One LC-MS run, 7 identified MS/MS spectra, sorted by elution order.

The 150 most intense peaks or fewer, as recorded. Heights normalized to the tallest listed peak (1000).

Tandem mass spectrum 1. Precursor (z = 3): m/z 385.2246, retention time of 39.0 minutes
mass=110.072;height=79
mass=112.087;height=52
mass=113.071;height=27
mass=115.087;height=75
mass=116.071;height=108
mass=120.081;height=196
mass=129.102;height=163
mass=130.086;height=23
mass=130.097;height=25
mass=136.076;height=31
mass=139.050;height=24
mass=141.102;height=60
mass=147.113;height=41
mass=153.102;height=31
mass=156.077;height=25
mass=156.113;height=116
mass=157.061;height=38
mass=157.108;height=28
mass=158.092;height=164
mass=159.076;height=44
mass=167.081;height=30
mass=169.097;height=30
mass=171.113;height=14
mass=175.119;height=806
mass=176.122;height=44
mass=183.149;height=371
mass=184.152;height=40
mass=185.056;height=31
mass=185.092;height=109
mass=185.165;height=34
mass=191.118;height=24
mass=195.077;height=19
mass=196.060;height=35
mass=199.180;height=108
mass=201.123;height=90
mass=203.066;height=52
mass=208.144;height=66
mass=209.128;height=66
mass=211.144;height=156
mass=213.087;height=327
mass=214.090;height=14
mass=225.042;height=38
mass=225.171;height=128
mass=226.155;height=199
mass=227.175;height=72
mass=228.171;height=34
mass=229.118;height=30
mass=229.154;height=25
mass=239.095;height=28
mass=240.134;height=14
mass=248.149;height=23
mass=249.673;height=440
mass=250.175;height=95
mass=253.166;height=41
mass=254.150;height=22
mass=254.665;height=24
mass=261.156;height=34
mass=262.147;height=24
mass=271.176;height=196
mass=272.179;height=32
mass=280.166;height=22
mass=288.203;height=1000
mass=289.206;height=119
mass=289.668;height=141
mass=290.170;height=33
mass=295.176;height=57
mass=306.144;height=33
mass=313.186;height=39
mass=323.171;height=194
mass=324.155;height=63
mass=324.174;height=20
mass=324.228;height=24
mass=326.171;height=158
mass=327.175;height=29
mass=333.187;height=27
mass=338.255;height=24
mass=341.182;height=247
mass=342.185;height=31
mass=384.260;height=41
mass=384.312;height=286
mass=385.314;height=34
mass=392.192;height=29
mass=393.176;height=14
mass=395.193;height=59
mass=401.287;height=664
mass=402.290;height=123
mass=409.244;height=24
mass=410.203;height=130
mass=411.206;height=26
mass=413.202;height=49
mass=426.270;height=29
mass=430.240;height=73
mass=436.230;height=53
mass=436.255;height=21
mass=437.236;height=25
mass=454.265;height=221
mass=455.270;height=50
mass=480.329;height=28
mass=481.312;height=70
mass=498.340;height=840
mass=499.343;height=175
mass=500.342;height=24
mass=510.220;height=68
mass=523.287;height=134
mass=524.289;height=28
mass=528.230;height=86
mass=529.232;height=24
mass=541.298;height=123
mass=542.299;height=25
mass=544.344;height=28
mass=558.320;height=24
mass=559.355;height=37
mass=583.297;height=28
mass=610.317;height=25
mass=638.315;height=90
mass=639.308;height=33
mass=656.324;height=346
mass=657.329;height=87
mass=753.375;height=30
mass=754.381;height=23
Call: KPDLSDPILR
Confidence: very strong
Species: Synechococcus elongatus
Interpreted peaks: 175.119 y1; 288.203 y2; 401.287 y3; 498.340 y4; 249.673 y4²⁺; 226.155 b2; 341.182 b3; 454.265 b4; 541.298 b5; 656.324 b6; 753.375 b7; 157.108 y1-H2O; 158.092 y1-NH3; 271.176 y2-NH3; 480.329 y4-H2O; 481.312 y4-NH3; 208.144 b2-H2O; 209.128 b2-NH3; 323.171 b3-H2O; 324.155 b3-NH3; 436.255 b4-H2O; 523.287 b5-H2O; 262.147 b5-H2O²⁺; 638.315 b6-H2O; 313.186 a3; 426.270 a4; 183.149 internal-PI-CO; 185.056 internal-SD-H2O; 185.092 internal-PD-CO; 199.180 internal-IL-CO; 201.123 internal-LS; 203.066 internal-SD; 211.144 internal-PI; 213.087 internal-PD; 227.175 internal-IL; 229.118 internal-DL; 324.228 internal-PIL; 326.171 internal-PDL; 413.202 internal-PDLS; 528.230 internal-PDLSD; 112.087 imm R-NH3; 176.122 y1+i; 184.152 internal-PI-CO+i; 214.090 internal-PD+i; 250.175 y4²⁺+i; 272.179 y2-NH3+i; 289.206 y2+i; 324.174 b3-H2O+i; 327.175 internal-PDL+i; 342.185 b3+i; 402.290 y3+i; 455.270 b4+i; 499.343 y4+i; 500.342 y4+2i; 524.289 b5-H2O+i; 529.232 internal-PDLSD+i; 542.299 b5+i; 657.329 b6+i; 754.381 b7+i

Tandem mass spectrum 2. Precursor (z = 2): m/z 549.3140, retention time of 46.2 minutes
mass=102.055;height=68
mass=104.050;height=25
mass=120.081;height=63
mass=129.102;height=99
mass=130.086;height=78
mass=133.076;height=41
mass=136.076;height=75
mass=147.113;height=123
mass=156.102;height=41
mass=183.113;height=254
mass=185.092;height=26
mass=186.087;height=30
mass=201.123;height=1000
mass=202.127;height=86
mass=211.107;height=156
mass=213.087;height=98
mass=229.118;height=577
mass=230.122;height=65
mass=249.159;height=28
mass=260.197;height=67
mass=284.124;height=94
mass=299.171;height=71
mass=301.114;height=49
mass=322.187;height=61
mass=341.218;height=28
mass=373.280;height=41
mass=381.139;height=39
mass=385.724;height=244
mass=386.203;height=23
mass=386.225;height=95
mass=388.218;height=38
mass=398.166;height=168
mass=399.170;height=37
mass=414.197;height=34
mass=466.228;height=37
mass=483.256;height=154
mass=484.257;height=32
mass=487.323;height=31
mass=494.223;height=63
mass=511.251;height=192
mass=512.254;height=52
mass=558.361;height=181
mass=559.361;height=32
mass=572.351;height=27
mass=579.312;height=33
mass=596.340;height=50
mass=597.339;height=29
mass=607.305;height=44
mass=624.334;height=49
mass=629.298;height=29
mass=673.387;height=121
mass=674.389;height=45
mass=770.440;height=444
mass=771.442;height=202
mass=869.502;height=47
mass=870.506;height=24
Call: EVVPDANLLK
Confidence: very strong
Interpreted peaks: 147.113 y1; 260.197 y2; 373.280 y3; 487.323 y4; 558.361 y5; 673.387 y6; 770.440 y7; 385.724 y7²⁺; 869.502 y8; 229.118 b2; 129.102 y1-H2O; 130.086 y1-NH3; 211.107 b2-H2O; 102.055 a1; 201.123 a2; 185.092 internal-PD-CO; 186.087 internal-AN; 213.087 internal-PD; 284.124 internal-PDA; 299.171 internal-ANL; 301.114 internal-DAN; 341.218 internal-NLL; 398.166 internal-PDAN; 414.197 internal-DANL; 511.251 internal-PDANL; 624.334 internal-PDANLL; 202.127 a2+i; 230.122 b2+i; 386.225 y7²⁺+i; 399.170 internal-PDAN+i; 512.254 internal-PDANL+i; 559.361 y5+i; 674.389 y6+i; 771.442 y7+i; 870.506 y8+i

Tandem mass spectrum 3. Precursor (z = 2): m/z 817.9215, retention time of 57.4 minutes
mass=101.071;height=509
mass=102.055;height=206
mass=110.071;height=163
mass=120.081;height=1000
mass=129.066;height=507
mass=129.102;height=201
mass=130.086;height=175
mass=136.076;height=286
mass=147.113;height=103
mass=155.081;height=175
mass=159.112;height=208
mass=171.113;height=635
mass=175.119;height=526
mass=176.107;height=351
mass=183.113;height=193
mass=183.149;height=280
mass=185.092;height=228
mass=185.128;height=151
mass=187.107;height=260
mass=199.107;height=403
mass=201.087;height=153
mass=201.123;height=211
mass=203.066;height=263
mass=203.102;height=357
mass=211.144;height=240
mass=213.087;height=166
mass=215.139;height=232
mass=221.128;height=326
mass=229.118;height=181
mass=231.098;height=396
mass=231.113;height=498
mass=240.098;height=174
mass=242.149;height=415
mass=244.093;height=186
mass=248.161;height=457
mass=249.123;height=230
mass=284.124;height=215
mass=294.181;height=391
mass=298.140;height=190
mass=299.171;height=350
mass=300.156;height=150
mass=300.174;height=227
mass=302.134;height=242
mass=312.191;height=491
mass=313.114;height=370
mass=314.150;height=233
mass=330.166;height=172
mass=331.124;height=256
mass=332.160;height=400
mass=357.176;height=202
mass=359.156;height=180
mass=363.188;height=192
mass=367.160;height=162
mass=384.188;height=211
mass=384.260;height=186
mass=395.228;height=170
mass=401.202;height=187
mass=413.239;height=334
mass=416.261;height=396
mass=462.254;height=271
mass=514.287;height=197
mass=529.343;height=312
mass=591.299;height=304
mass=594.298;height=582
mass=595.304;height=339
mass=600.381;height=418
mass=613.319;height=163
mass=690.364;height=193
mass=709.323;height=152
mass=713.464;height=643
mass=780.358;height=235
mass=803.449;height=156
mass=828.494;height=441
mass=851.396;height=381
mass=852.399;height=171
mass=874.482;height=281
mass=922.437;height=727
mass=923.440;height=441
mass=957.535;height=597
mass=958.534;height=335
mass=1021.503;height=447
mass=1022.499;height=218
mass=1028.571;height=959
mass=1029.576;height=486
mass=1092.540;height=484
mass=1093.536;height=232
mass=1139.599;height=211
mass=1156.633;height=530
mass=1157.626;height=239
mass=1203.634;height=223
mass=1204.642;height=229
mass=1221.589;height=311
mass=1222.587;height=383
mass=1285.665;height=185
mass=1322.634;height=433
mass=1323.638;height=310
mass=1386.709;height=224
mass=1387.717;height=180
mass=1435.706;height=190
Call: FTTEQAEDLAIQLR
Confidence: very strong
Interpreted peaks: 175.119 y1; 416.261 y3; 529.343 y4; 600.381 y5; 713.464 y6; 828.494 y7; 957.535 y8; 1028.571 y9; 1156.633 y10; 1285.665 y11; 1386.709 y12; 249.123 b2; 1139.599 y10-NH3; 231.113 b2-H2O; 332.160 b3-H2O; 221.128 a2; 300.156 internal-DLA; 359.156 internal-TEQ; 413.239 internal-DLAI; 101.071 imm Q; 102.055 imm E; 120.081 imm F; 958.534 y8+i; 1029.576 y9+i; 1157.626 y10+i; 1387.717 y12+i

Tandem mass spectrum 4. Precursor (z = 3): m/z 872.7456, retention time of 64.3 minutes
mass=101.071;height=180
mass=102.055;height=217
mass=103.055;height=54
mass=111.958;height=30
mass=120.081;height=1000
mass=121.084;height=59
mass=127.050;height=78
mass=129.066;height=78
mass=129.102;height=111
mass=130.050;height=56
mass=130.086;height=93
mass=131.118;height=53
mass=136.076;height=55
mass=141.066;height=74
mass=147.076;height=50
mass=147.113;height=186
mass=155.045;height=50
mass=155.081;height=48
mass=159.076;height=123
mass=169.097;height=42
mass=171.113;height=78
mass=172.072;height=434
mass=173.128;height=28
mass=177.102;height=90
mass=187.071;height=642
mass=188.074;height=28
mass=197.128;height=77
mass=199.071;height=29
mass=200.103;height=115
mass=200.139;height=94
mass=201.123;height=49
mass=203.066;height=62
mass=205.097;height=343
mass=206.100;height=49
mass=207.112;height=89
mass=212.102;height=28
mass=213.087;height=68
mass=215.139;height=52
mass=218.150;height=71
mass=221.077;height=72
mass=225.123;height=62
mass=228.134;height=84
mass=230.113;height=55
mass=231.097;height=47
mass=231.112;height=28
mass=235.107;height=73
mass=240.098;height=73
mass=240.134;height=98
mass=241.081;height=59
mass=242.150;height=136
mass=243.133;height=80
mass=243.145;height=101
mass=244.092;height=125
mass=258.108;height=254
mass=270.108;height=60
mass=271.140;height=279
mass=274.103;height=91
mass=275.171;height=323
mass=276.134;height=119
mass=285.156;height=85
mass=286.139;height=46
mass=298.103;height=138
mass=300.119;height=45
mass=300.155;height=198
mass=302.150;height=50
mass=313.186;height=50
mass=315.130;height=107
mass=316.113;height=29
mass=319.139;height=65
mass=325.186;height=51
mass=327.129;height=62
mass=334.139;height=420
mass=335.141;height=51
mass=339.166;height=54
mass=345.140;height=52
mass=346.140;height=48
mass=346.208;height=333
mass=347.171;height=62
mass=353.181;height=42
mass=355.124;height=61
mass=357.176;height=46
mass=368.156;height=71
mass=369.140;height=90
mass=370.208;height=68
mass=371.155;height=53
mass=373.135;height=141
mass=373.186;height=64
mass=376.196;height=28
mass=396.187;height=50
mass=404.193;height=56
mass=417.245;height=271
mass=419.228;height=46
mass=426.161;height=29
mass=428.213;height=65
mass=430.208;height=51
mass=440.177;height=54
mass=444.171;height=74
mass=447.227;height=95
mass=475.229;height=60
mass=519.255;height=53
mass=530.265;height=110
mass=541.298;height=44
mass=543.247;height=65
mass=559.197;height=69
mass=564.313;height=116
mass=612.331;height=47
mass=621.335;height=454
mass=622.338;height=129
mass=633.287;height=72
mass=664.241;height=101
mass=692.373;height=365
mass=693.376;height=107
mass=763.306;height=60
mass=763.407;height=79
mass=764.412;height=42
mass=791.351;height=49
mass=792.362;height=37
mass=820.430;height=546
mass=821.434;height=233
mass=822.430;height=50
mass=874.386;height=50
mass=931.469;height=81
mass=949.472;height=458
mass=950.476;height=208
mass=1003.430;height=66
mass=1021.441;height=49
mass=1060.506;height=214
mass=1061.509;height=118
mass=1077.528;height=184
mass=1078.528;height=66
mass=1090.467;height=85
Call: FGELGESATESFGNLQEGAAGFAAGAK
Confidence: very strong
Interpreted peaks: 147.113 y1; 218.150 y2; 275.171 y3; 346.208 y4; 417.245 y5; 564.313 y6; 621.335 y7; 692.373 y8; 763.407 y9; 820.430 y10; 949.472 y11; 1077.528 y12; 205.097 b2; 334.139 b3; 447.227 b4; 633.287 b6; 791.351 b8; 1021.441 b10; 129.102 y1-H2O; 130.086 y1-NH3; 200.139 y2-H2O; 201.123 y2-NH3; 931.469 y11-H2O; 1060.506 y12-NH3; 530.265 y12-H2O²⁺; 874.386 b9-H2O; 1003.430 b10-H2O; 1090.467 b11-H2O; 177.102 a2; 419.228 a4; 129.066 internal-GA; 141.066 internal-SA-H2O; 159.076 internal-SA; 171.113 internal-LG; 172.072 internal-GN; 187.071 internal-GE; 200.103 internal-GAA; 207.112 internal-SF-CO; 213.087 internal-TE-H2O; 215.139 internal-EL-CO; 225.123 internal-EL-H2O; 228.134 internal-NL; 230.113 internal-QE-CO; 231.097 internal-TE; 235.107 internal-SF; 240.098 internal-QE-H2O; 242.150 internal-LQ; 243.133 internal-EL; 258.108 internal-QE; 271.140 internal-AAGA; 274.103 internal-GES; 276.134 internal-AGF; 285.156 internal-GNL; 300.155 internal-GEL; 315.130 internal-QEG; 319.139 internal-FGN; 345.140 internal-GESA; 347.171 internal-AAGF; 357.176 internal-GELG; 428.213 internal-LQEG; 101.071 imm Q; 102.055 imm E; 120.081 imm F; 121.084 imm F+i; 188.074 internal-GE+i; 206.100 b2+i; 335.141 b3+i; 622.338 y7+i; 693.376 y8+i; 764.412 y9+i; 792.362 b8+i; 821.434 y10+i; 822.430 y10+2i; 950.476 y11+i; 1061.509 y12-NH3+i; 1078.528 y12+i

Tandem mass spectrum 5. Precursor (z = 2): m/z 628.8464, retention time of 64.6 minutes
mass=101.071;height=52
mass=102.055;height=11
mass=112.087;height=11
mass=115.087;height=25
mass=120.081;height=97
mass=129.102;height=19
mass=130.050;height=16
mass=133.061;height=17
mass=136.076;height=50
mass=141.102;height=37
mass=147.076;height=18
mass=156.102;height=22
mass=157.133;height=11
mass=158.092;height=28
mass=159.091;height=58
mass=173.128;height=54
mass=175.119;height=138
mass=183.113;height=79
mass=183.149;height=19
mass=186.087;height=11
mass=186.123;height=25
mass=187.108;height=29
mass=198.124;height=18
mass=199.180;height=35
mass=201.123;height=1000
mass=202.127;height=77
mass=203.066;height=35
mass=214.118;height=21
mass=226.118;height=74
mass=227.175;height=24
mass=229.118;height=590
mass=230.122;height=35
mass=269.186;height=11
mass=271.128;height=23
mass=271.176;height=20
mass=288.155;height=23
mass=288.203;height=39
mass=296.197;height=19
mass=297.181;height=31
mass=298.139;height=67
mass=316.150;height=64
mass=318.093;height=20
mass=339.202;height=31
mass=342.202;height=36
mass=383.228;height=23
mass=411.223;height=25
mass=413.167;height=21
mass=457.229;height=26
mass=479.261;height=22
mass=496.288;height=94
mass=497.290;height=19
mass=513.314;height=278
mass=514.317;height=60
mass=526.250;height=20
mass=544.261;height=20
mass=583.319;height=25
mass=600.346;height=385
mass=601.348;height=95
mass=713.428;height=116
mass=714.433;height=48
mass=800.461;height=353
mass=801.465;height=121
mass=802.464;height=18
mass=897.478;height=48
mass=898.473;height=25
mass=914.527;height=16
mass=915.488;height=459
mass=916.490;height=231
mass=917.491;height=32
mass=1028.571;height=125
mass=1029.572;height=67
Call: DLLDSLSPQLR
Confidence: very strong
Species: Synechococcus elongatus
Interpreted peaks: 175.119 y1; 288.203 y2; 513.314 y4; 600.346 y5; 713.428 y6; 800.461 y7; 915.488 y8; 1028.571 y9; 229.118 b2; 342.202 b3; 457.229 b4; 544.261 b5; 158.092 y1-NH3; 271.176 y2-NH3; 496.288 y4-NH3; 583.319 y5-NH3; 897.478 y8-H2O; 526.250 b5-H2O; 201.123 a2; 198.124 internal-PQ-CO; 199.180 internal-LL-CO; 203.066 internal-DS; 226.118 internal-PQ; 227.175 internal-LL; 288.155 internal-SLS; 298.139 internal-LDS-H2O; 316.150 internal-LDS; 339.202 internal-PQL; 101.071 imm Q; 112.087 imm R-NH3; 202.127 a2+i; 230.122 b2+i; 497.290 y4-NH3+i; 514.317 y4+i; 601.348 y5+i; 714.433 y6+i; 801.465 y7+i; 802.464 y7+2i; 898.473 y8-H2O+i; 916.490 y8+i; 917.491 y8+2i; 1029.572 y9+i

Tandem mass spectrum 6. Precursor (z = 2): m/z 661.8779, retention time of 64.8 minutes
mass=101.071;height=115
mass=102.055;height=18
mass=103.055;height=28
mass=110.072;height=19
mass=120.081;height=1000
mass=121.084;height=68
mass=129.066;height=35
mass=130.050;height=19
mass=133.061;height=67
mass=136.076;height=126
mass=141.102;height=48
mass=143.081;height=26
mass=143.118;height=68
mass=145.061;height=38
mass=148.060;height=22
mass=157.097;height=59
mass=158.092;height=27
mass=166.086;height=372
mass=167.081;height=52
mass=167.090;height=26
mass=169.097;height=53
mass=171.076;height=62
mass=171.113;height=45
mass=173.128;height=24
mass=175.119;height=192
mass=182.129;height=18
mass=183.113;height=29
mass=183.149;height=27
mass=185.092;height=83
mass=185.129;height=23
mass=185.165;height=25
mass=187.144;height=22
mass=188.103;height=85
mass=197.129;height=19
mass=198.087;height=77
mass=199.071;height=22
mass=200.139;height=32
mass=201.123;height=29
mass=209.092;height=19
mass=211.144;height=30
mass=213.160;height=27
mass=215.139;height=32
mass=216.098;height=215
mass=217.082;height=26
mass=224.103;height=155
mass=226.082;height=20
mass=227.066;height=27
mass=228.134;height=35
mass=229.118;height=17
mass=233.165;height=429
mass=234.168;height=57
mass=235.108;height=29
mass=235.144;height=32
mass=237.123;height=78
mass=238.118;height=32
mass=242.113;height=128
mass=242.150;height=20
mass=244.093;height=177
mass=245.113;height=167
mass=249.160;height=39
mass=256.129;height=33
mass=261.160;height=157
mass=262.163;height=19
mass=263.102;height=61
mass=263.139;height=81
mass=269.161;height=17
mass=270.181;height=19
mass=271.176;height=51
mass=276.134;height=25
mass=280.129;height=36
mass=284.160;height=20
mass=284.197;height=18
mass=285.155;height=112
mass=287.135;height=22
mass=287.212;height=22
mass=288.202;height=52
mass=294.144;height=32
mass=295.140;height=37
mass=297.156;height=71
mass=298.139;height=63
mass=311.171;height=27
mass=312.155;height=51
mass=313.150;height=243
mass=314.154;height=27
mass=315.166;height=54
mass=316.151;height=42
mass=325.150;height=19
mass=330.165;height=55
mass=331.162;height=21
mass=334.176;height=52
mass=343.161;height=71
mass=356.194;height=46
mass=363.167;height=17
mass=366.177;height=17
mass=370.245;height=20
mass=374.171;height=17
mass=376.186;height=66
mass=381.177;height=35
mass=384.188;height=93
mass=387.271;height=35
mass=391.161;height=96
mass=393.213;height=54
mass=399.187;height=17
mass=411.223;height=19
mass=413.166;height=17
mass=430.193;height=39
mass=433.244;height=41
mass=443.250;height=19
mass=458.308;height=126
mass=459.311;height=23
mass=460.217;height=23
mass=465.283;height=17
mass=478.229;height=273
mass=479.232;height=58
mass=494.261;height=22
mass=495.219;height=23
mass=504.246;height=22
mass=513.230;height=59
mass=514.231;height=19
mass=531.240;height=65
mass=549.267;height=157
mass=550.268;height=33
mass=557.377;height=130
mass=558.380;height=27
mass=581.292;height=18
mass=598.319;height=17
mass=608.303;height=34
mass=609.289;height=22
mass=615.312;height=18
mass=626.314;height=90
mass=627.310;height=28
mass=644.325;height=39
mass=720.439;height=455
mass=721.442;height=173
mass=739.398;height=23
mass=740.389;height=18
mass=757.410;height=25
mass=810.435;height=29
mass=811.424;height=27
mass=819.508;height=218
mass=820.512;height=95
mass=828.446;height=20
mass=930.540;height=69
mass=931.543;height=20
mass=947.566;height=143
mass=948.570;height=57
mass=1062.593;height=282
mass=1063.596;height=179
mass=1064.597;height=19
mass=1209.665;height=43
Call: LFDQVYVAVLR
Confidence: very strong
Species: Synechococcus elongatus
Interpreted peaks: 175.119 y1; 288.202 y2; 387.271 y3; 458.308 y4; 557.377 y5; 720.439 y6; 819.508 y7; 947.566 y8; 1062.593 y9; 1209.665 y10; 261.160 b2; 376.186 b3; 504.246 b4; 158.092 y1-NH3; 271.176 y2-NH3; 370.245 y3-NH3; 930.540 y8-NH3; 233.165 a2; 143.118 internal-VA-CO; 171.113 internal-VA; 185.165 internal-VL-CO; 200.139 internal-QV-CO; 213.160 internal-VL; 216.098 internal-DQ-CO; 228.134 internal-QV; 235.108 internal-FD-CO; 235.144 internal-VY-CO; 244.093 internal-DQ; 263.102 internal-FD; 263.139 internal-VY; 270.181 internal-VAV; 284.197 internal-AVL; 334.176 internal-YVA; 343.161 internal-DQV; 391.161 internal-FDQ; 433.244 internal-VYVA; 101.071 imm Q; 120.081 imm F; 136.076 imm Y; 121.084 imm F+i; 234.168 a2+i; 262.163 b2+i; 459.311 y4+i; 558.380 y5+i; 721.442 y6+i; 820.512 y7+i; 931.543 y8-NH3+i; 948.570 y8+i; 1063.596 y9+i; 1064.597 y9+2i

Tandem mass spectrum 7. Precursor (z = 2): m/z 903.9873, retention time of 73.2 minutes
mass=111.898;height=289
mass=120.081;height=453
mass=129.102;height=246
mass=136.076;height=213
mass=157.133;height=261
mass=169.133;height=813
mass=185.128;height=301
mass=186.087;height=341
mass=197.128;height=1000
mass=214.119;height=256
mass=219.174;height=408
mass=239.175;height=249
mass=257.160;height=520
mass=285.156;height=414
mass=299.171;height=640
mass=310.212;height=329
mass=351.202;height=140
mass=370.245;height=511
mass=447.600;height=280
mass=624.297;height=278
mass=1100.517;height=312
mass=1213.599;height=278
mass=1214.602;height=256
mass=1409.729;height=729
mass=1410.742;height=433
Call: LAGGVPVIVETFASDGFK
Confidence: strong
Species: Synechococcus elongatus
Interpreted peaks: 351.202 y3; 624.297 y6; 1100.517 y10; 1213.599 y11; 1409.729 y13; 185.128 b2; 299.171 b4; 129.102 y1-H2O; 157.133 a2; 186.087 internal-AGG; 214.119 internal-GGV; 285.156 internal-AGGV; 310.212 internal-PVI; 120.081 imm F; 1214.602 y11+i; 1410.742 y13+i

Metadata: Organism(s): Synechococcus elongatus PCC 7942 = FACHB-805. Sample conditions: strain: PCC 7942; material: isolated thylakoid membranes; genotype: wild type; medium: BG11; treatment: growth light (40 µmol photons m-2 s-1); time: 14 days. The proteins were cleaved with trypsin. Data acquired on Q Exactive.